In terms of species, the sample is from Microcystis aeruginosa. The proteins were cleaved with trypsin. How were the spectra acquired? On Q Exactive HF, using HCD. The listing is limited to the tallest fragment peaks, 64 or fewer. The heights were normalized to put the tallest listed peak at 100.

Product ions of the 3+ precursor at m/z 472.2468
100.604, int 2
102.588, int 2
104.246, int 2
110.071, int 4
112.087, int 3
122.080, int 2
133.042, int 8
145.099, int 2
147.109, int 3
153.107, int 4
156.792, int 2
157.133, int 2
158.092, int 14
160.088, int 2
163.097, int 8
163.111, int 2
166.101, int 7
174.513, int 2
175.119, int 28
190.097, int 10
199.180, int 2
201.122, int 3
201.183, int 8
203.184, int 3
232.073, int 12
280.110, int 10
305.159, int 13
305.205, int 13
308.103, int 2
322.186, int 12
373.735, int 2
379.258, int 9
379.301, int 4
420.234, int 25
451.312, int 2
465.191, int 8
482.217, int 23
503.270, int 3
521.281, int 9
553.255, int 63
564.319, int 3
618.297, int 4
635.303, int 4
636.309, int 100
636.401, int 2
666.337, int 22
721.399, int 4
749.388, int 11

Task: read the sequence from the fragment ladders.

From precursor m/z 472.2468 and charge 3+, the neutral mass comes to 1413.719 Da.

Stepping through the y ions from the C-terminus, beginning from water plus a proton (19.018):
y1 175.119: +156.101 = R
y2 322.186: +147.067 = F
y3 482.217: +160.031 = C(+57.02)
y4 553.255: +71.038 = A
y5 666.337: +113.082 = L/I
Going from the last y ion to the whole peptide (MH+): 748.39 = a stretch of undetermined residues

From the N-terminus, the b series, with one proton (1.007) as its origin:
b1 420.234: +419.227 = D with the terminal +304.21
b2 521.281: +101.047 = T
b3 636.309: +115.028 = D
b4 749.388: +113.079 = L/I

The peptide in the match is [iTRAQ8plex]-DTDLLAC[Carbamidomethyl]FR, at 1413.723 Da by calculation. These steps cannot tell L from I.

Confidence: 99%
Interpreted peaks:
636.309: b(3)
553.255: y(4)
175.119: y(1)
420.234: b(1)
482.217: y(3)
666.337: y(5)
158.092: y(1)-NH3
305.159: y(2)-NH3
232.073: internal AC[Carbamidomethyl]
322.186: y(2)
749.388: b(4)
280.110: internal C[Carbamidomethyl]F-CO
521.281: b(2)
133.042: C(cam) immonium
465.191: y(3)-NH3
618.297: b(3)-H2O
721.399: a(4)
112.087: R-NH3 immonium
503.270: b(2)-H2O
308.103: internal C[Carbamidomethyl]F